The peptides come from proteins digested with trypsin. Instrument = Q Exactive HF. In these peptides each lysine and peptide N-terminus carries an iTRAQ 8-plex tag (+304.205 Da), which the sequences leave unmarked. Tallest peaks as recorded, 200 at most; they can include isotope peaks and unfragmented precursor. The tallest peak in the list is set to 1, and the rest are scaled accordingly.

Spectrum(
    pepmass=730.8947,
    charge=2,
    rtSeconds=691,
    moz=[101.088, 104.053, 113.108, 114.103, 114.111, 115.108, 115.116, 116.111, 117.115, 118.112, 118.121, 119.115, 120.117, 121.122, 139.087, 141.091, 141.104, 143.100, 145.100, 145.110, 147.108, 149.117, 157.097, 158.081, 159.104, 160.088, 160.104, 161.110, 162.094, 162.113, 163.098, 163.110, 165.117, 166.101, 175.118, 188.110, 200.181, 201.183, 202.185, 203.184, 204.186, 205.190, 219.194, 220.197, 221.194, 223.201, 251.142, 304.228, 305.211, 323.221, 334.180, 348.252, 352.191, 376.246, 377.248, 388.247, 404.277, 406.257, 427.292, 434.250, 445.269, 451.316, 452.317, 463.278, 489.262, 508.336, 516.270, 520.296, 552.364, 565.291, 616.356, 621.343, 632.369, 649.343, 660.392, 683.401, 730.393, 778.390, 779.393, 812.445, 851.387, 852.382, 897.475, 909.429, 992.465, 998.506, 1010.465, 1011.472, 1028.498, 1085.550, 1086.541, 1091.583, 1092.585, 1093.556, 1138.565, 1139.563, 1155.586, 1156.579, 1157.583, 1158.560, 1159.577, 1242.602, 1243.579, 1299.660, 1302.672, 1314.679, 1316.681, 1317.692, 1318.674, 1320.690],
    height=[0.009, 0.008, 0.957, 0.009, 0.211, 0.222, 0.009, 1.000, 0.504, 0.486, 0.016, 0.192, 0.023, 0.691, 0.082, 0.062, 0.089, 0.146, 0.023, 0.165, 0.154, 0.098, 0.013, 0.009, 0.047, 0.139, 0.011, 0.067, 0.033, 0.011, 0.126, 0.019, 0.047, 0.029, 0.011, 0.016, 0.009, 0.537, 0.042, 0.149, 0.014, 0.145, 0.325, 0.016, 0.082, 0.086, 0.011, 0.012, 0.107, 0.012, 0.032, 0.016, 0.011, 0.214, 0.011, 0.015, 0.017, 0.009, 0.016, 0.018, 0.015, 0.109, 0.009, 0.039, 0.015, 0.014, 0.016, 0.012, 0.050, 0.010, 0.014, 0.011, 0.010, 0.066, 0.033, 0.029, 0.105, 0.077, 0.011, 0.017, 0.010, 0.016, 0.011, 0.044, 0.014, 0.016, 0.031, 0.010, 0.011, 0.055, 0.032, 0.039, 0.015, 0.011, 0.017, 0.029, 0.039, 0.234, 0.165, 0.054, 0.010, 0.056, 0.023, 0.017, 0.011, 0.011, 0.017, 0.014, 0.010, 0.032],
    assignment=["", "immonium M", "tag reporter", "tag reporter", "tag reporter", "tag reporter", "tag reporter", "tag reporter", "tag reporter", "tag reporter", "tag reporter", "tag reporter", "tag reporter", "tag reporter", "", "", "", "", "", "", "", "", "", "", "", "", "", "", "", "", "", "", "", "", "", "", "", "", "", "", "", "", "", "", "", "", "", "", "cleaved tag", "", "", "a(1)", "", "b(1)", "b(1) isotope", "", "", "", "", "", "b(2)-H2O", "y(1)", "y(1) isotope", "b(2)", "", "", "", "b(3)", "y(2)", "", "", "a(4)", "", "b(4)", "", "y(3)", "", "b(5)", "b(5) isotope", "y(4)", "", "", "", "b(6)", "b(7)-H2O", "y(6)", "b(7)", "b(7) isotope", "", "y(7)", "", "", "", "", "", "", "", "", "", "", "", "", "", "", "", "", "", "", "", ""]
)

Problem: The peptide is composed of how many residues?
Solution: 8 residues in total.

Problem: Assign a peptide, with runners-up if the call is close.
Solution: ASGEEMTK, probability 99%

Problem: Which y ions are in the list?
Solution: y1, y2, y3, y4, y6 and y7.

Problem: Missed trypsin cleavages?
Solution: Missed sites: 0.

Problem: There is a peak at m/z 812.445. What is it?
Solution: Assignment for m/z 812.445: y(4), i.e. the last 4 residues (EMTK), charge 1+.

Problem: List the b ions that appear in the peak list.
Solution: b1, b2, b3, b4, b5, b6 and b7.